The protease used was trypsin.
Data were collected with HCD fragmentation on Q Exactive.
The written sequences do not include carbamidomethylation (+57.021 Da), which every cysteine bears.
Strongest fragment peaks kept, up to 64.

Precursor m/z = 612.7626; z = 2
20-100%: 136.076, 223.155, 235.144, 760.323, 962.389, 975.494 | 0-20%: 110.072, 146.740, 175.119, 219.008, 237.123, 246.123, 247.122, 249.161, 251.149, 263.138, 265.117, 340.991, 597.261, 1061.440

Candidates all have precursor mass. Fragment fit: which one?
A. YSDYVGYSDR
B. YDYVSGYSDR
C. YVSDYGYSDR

C, YVSDYGYSDR. Matches among the b and y ions: 3 for A, 3 for B and 6 for C.

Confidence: 0.99
Annotated peaks:
136.076  imm Y
175.119  y1
235.144  a2
263.138  b2
597.261  y5
760.323  y6
962.389  y8
1061.440  y9